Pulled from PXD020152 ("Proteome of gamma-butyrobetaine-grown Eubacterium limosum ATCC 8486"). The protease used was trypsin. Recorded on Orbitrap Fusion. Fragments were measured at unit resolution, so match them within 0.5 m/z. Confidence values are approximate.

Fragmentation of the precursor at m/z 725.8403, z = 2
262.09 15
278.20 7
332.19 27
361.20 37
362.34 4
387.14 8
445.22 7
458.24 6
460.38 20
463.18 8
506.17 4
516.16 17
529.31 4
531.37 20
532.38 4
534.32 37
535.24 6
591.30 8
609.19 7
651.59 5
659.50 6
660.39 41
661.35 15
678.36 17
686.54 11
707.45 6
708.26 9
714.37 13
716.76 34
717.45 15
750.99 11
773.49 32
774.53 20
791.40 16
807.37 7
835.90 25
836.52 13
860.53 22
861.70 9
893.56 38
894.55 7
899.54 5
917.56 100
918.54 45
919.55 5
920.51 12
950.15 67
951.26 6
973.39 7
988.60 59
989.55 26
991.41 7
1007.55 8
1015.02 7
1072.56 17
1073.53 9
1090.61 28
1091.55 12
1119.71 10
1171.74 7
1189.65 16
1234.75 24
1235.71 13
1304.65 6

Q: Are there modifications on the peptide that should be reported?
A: No, none to report.

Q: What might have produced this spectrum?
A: SEDMAGSIEAVVDK, probability 99%

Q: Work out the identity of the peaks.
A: y2 +DK 262.09, y3 +V 361.20, y4 +V 460.38, y5 +A 531.37, y6 +E 660.39, y7 +I 773.49, y8 +S 860.53, y9 +G 917.56, y10 +A 988.60, y11 +M 1119.71, y12 +D 1234.75, b3 +SED 332.19, b4 +M 463.18, b5 +A 534.32, b6 +G 591.30, b7 +S 678.36, b8 +I 791.40, b9 +E 920.51, b10 +A 991.41, b11 +V 1090.61, b12 +V 1189.65, b13 +D 1304.65, y9-H2O 899.54, b4-H2O 445.22, b5-H2O 516.16, b10-H2O 973.39, b11-H2O 1072.56, b12-H2O 1171.74, a5 506.17, precursor-H2O^2+ 716.76, y3 iso1 362.34, y5 iso1 532.38, b5 iso1 535.24, y6 iso1 661.35, y7 iso1 774.53, y8 iso1 861.70, y9 iso1 918.54, y10 iso1 989.55, b11-H2O iso1 1073.53, b11 iso1 1091.55, y12 iso1 1235.71

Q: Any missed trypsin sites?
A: No, none.

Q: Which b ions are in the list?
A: b3, b4, b5, b6, b7, b8, b9, b10, b11, b12 and b13.

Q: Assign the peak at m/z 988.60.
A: Ion: y10. m/z: 988.60. Corresponds to the last 10 residues (AGSIEAVVDK), charge 1+.

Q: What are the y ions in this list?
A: y2, y3, y4, y5, y6, y7, y8, y9, y10, y11 and y12.